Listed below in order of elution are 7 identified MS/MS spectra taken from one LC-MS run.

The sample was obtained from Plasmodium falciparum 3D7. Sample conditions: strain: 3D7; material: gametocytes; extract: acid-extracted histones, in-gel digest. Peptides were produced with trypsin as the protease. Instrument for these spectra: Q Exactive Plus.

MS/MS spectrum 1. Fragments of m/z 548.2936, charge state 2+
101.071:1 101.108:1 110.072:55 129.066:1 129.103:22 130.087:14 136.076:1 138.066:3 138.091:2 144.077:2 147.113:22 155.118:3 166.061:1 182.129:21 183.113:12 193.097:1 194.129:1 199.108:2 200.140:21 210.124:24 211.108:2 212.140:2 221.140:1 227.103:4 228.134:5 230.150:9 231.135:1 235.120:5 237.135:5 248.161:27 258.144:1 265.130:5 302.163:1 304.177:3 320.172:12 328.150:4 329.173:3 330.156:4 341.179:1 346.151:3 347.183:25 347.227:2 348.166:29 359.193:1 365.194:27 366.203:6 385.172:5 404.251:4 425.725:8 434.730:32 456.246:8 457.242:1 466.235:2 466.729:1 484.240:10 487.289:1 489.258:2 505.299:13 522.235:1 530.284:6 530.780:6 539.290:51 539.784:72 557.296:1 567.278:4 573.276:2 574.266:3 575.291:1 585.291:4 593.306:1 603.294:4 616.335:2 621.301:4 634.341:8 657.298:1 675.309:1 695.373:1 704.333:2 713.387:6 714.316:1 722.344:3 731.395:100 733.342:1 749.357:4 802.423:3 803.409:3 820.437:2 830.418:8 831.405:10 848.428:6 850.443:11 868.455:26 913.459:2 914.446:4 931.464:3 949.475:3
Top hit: QVHPETGVTK
Estimated probability: 99%
Competing matches: none found
Order taken from the database: Q1-V2
Ion assignments: 101.071 a1, 101.108 imm. K, 110.072 imm. H, 129.103 y1-H2O, 130.087 y1-NH3, 147.113 y1, 199.108 int PE-CO, 200.140 a2, 210.124 b2-H2O, 211.108 b2-NH3, 227.103 int PE, 228.134 b2, 230.150 y2-H2O, 231.135 y2-NH3, 235.120 int HP, 237.135 int VH, 248.161 y2, 258.144 int TGV, 328.150 int PET, 347.183 b3-H2O, 347.227 y3, 348.166 b3-NH3, 359.193 int TGVT, 365.194 b3, 366.203 y7++, 385.172 int PETG, 404.251 y4, 425.725 y8-H2O++, 434.730 y8++, 466.235 b9-H2O++, 466.729 b9-NH3++, 484.240 int PETGV, 487.289 y5-H2O, 505.299 y5, 539.290 prec-H2O++, 539.784 prec-NH3++, 573.276 b5-H2O, 574.266 b5-NH3, 585.291 int PETGVT, 616.335 y6-H2O, 634.341 y6, 675.309 b6-NH3, 713.387 y7-H2O, 731.395 y7, 749.357 b7, 820.437 a8, 830.418 b8-H2O, 831.405 b8-NH3, 848.428 b8, 850.443 y8-H2O, 868.455 y8, 931.464 b9-H2O, 949.475 b9

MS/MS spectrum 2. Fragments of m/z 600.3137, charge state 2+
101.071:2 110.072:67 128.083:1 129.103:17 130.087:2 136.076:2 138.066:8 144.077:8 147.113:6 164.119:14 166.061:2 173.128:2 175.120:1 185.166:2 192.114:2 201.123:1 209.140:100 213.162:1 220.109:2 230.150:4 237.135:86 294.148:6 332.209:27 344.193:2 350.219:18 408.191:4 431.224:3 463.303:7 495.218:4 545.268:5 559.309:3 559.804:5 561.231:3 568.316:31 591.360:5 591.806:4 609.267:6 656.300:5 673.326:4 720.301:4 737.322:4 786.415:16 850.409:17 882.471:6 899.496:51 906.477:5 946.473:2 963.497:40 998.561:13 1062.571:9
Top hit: HVILQNSNM[Oxidation]K
Estimated probability: 99%
Competing matches: none found
Order taken from the database: none
Ion assignments: 101.071 imm. Q, 110.072 imm. H, 129.103 y1-H2O, 130.087 y1-NH3, 147.113 y1, 209.140 a2, 230.150 y2-CH4SO, 237.135 b2, 294.148 y2, 332.209 b3-H2O, 344.193 y3-CH4SO, 350.219 b3, 408.191 y3, 431.224 y4-CH4SO, 463.303 b4, 495.218 y4, 545.268 y5-CH4SO, 568.316 prec-CH4SO++, 591.360 b5, 591.806 prec-NH3++, 609.267 y5, 673.326 y6-CH4SO, 720.301 y6-NH3, 737.322 y6, 786.415 y7-CH4SO, 850.409 y7, 899.496 y8-CH4SO, 906.477 b8, 946.473 y8-NH3, 963.497 y8, 998.561 y9-CH4SO, 1062.571 y9

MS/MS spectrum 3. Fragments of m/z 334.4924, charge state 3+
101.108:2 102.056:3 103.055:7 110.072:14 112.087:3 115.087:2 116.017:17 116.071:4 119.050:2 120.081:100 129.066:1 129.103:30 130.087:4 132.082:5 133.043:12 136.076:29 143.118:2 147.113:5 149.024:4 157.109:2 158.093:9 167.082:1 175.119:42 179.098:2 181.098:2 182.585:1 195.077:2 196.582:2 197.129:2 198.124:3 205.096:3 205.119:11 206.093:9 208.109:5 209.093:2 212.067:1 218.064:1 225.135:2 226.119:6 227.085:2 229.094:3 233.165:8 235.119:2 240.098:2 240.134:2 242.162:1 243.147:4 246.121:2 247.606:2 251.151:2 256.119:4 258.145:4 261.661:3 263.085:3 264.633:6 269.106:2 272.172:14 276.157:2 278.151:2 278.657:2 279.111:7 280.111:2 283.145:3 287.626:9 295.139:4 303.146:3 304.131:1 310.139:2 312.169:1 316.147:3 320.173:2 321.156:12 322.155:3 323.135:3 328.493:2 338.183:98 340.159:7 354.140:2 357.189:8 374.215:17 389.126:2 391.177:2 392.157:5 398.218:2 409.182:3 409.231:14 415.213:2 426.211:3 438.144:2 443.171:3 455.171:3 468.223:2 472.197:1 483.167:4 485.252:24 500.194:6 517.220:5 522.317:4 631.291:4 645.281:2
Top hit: KNNC[Carbamidomethyl]FYR
Estimated probability: 99%
Competing matches: none found
Order taken from the database: K1-N2
Ion assignments: 101.108 a1, 112.087 imm. R-NH3, 120.081 imm. F, 133.043 imm. C(cam), 136.076 imm. Y, 157.109 y1-H2O, 158.093 y1-NH3, 175.119 y1, 179.098 b3++, 225.135 b2-H2O, 226.119 b2-NH3, 229.094 int NN, 243.147 b2, 320.173 y2-H2O, 321.156 y2-NH3, 328.493 prec-H2O+++, 338.183 y2, 340.159 b3-NH3, 357.189 b3, 389.126 int NNC[Carbamidomethyl], 468.223 y3-NH3, 485.252 y3, 500.194 b4-NH3, 517.220 b4, 645.281 y4

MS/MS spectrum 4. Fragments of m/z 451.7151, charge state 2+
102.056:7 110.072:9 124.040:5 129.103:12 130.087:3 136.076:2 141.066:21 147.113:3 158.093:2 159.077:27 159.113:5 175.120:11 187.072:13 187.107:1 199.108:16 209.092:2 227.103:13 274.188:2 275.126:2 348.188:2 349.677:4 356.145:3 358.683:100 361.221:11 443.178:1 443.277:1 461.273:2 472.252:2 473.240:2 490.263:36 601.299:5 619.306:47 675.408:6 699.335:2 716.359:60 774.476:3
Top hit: GEPEESVR
Estimated probability: 99%
Competing matches: none found
Order taken from the database: G1-E2
Ion assignments: 102.056 imm. E, 158.093 y1-NH3, 159.077 a2, 159.113 int SV-CO, 175.120 y1, 187.072 b2, 187.107 int SV, 199.108 int EP-CO, 209.092 int EP-H2O, 227.103 int EP, 274.188 y2, 349.677 y6-H2O++, 356.145 int EPE, 358.683 y6++, 361.221 y3, 443.178 int PEES, 472.252 y4-H2O, 473.240 y4-NH3, 490.263 y4, 601.299 y5-H2O, 619.306 y5, 699.335 y6-NH3, 716.359 y6

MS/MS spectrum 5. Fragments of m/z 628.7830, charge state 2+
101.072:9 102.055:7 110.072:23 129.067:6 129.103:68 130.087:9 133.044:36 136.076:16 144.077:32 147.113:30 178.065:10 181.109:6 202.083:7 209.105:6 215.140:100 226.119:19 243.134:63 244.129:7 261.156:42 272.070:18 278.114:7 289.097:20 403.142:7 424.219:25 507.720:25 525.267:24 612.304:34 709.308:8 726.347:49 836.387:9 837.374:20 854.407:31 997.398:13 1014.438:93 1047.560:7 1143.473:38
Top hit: IEC[Carbamidomethyl]QNSTYNK
Estimated probability: 99%
Competing matches: none found
Order taken from the database: none
Ion assignments: 101.072 imm. Q, 102.055 imm. E, 129.103 y1-H2O, 130.087 y1-NH3, 133.044 imm. C(cam), 136.076 imm. Y, 147.113 y1, 202.083 int NS, 215.140 a2, 243.134 b2, 244.129 y2-NH3, 261.156 y2, 278.114 int YN, 289.097 int C[Carbamidomethyl]Q, 403.142 int C[Carbamidomethyl]QN, 424.219 y3, 507.720 y8++, 525.267 y4, 612.304 y5, 709.308 y6-NH3, 726.347 y6, 836.387 y7-H2O, 837.374 y7-NH3, 854.407 y7, 997.398 y8-NH3, 1014.438 y8, 1143.473 y9

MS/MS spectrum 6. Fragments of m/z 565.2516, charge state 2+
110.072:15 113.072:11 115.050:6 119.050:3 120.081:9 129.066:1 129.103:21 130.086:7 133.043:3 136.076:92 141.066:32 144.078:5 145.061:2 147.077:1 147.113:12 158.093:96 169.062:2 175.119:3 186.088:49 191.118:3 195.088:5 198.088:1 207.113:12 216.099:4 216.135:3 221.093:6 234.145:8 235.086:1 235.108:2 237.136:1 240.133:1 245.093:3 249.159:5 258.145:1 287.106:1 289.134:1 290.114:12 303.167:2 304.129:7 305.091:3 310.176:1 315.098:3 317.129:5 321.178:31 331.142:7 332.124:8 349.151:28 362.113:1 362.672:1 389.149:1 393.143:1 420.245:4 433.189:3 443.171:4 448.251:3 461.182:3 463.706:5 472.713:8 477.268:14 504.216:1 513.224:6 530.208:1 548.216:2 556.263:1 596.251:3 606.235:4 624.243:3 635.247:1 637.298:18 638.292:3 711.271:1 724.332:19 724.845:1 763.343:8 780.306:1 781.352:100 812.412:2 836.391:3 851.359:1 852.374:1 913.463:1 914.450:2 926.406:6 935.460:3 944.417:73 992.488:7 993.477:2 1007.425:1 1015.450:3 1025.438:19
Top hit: NAYGSC[Carbamidomethyl]GVSSK
Estimated probability: 99%
Competing matches: none found
Order taken from the database: none
Ion assignments: 129.103 y1-H2O, 130.086 y1-NH3, 133.043 imm. C(cam), 136.076 imm. Y, 145.061 int GS, 147.113 y1, 158.093 a2, 169.062 b2-NH3, 186.088 b2, 207.113 int AY-CO, 216.135 y2-H2O, 221.093 int YG, 234.145 y2, 235.108 int AY, 303.167 y3-H2O, 305.091 int GSC[Carbamidomethyl], 317.129 int C[Carbamidomethyl]GV, 321.178 y3, 331.142 b3-H2O, 332.124 b3-NH3, 349.151 b3, 362.113 int GSC[Carbamidomethyl]G, 362.672 y7++, 389.149 b4-NH3, 420.245 y4, 463.706 y9-H2O++, 472.713 y9++, 477.268 y5, 637.298 y6, 724.332 y7, 763.343 y8-H2O, 781.352 y8, 926.406 y9-H2O, 944.417 y9, 1015.450 y10

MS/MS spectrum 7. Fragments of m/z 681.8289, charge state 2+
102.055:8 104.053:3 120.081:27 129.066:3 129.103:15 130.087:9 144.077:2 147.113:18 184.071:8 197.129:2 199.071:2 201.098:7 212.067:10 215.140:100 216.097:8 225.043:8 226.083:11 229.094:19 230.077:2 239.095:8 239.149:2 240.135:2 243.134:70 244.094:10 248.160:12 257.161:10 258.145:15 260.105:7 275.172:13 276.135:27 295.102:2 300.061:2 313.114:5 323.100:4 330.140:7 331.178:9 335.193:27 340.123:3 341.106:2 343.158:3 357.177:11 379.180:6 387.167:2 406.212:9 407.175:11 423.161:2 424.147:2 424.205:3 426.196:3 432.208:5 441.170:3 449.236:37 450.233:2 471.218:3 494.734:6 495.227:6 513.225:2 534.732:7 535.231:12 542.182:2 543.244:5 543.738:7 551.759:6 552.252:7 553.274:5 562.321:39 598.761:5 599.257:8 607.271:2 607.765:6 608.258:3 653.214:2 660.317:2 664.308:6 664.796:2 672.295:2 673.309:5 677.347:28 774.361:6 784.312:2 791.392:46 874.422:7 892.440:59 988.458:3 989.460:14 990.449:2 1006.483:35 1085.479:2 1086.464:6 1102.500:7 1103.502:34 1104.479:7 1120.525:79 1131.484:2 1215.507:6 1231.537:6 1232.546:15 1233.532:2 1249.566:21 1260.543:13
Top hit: IENNTNDLNSTK
Estimated probability: 99%
Competing matches: none found
Order taken from the database: none
Ion assignments: 102.055 imm. E, 129.103 y1-H2O, 130.087 y1-NH3, 147.113 y1, 201.098 int NN-CO, 215.140 a2, 216.097 int NT, 226.083 int EN-H2O, 229.094 int NN, 230.077 int ND, 243.134 b2, 244.094 int EN, 248.160 y2, 330.140 int NNT, 335.193 y3, 357.177 b3, 432.208 y4-NH3, 449.236 y4, 471.218 b4, 494.734 y9-H2O++, 495.227 y9-NH3++, 551.759 y10-H2O++, 552.252 y10-NH3++, 562.321 y5, 660.317 y6-NH3, 677.347 y6, 774.361 y7-NH3, 784.312 b7-NH3, 791.392 y7, 874.422 y8-H2O, 892.440 y8, 989.460 y9-NH3, 1006.483 y9, 1103.502 y10-NH3, 1120.525 y10, 1232.546 y11-NH3, 1249.566 y11